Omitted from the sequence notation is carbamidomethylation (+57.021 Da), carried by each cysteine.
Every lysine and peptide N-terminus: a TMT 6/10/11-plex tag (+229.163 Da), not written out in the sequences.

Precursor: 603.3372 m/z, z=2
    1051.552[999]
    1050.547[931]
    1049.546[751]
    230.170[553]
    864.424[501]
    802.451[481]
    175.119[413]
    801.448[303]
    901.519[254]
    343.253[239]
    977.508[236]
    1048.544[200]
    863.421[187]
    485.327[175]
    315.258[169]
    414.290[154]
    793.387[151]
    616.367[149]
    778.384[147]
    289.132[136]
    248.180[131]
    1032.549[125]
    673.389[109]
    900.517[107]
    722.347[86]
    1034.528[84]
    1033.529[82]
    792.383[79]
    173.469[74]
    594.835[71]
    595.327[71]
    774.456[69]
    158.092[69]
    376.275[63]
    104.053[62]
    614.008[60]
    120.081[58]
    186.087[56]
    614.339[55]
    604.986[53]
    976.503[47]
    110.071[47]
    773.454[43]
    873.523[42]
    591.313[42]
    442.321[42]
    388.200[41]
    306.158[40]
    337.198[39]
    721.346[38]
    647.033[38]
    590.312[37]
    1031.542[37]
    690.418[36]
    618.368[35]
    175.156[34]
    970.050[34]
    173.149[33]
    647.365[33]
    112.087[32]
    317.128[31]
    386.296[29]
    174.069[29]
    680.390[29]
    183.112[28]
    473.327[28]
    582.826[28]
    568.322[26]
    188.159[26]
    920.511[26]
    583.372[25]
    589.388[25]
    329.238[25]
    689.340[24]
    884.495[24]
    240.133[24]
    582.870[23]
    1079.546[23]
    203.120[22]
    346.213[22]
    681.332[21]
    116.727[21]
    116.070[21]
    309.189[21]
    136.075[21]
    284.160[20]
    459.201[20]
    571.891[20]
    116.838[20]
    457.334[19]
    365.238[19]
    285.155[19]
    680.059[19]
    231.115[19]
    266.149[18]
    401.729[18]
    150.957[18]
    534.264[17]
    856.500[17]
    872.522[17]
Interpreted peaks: 175.119 is y1 +R, 306.158 is y2 +M, 590.312 is y5 +GQV, 721.346 is y6 +M, 792.383 is y7 +A, 863.421 is y8 +A, 343.253 is b1 +L, 414.290 is b2 +A, 485.327 is b3 +A, 616.367 is b4 +M, 673.389 is b5 +G, 801.448 is b6 +Q, 900.517 is b7 +V, 158.092 is y1-NH3, 289.132 is y2-NH3, 388.200 is y3-NH3, 315.258 is a1, 386.296 is a2, 457.334 is a3, 773.454 is a6, 872.522 is a7, 285.155 is internal-GQV, 317.128 is internal-MGQ, 104.053 is Imm-M, 112.087 is Imm-R-NH3, 230.170 is whole tag
Likeliest peptide: LAAMGQVMR, 99%
Mods: only the fixed ones | Molecular formula: C48[13C]4H93N14[15N]O13S2 | Mass error: -2.1 ppm | Share of listed intensity explained: 31% | Cleavages seen: 8 of 8 | Protein match: Mitochondrial import receptor subunit-like protein (CTHT_0062880, G0SE88) | Organism: Chaetomium thermophilum | Measured neutral mass: 1204.660 Da | Residues whose order the peaks leave open: none

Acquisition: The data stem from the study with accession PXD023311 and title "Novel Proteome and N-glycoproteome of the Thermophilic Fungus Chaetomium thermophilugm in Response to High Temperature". This sample is of Thermochaetoides thermophila origin. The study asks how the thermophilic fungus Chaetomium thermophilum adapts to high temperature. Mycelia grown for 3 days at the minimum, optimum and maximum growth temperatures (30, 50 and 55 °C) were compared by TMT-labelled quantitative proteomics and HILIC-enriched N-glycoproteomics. Recorded for this sample: strain: CGMCC 3.17990; material: mycelium; medium: CCM medium; time: 3 days growth; temperature: 30, 50 and 55 °C mixed in one TMT set; fraction: 17. Digest: trypsin. Spectra were acquired by HCD fragmentation; the instrument was Q Exactive Plus.